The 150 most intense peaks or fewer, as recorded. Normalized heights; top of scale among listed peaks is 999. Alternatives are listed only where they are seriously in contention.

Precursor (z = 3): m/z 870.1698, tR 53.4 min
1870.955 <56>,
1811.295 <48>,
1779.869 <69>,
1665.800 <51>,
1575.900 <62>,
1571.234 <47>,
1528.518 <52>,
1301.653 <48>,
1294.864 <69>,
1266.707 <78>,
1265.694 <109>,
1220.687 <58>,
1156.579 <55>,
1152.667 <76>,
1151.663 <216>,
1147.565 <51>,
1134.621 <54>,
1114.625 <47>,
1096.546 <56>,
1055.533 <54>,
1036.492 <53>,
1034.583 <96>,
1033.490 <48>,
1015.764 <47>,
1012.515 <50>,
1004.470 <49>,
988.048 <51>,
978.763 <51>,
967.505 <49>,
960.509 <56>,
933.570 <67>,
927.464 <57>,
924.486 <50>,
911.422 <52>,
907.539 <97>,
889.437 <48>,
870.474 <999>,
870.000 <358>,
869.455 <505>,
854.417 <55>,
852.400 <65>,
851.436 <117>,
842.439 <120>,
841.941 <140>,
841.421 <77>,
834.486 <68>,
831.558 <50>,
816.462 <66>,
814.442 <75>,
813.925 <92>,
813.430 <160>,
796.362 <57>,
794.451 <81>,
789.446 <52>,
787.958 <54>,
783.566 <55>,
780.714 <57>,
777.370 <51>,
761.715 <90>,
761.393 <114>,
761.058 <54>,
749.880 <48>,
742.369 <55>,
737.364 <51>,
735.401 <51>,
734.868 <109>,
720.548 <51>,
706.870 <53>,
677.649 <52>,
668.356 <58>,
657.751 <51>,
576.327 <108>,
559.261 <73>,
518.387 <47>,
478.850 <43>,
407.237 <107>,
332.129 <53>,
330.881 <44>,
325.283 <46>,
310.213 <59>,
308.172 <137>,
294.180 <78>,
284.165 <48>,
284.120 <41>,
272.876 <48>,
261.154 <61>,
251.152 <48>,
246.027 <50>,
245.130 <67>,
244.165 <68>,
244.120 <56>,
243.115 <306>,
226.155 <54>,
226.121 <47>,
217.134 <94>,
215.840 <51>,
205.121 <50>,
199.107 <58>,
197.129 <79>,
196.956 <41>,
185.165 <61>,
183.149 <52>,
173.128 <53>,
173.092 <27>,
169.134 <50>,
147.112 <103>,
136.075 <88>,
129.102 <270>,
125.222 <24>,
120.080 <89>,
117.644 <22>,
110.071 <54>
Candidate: AVHVLNTVVTPVLNPFIYTLRNK
Reliability: 99%
PTMs: none
Molecular formula: C122H198N32O31
Calculated monoisotopic mass: 2607.4901 Da
Explained intensity: 24%
Measured neutral mass: 2607.488 Da
Fragment ions:
110.071	imm. H
120.080	imm. F
129.102	y1-H2O+
136.075	imm. Y
147.112	y1+
261.154	y2+
308.172	b3+
310.213	internal-PVL
407.237	b4+
576.327	y9++
735.401	b7+
787.958	y13++
794.451	y6+
816.462	b8-H2O+
834.486	b8+
907.539	y7+
933.570	b9+
1034.583	b10+
1114.625	b11-NH3+
1134.621	y9-NH3+
1151.663	y9+
1152.667	y9+ isotope
1265.694	y10+
1266.707	y10+ isotope

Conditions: Experimental condition: run type: standard. Fragmentation: HCD. These are synthetic peptides, not a digest.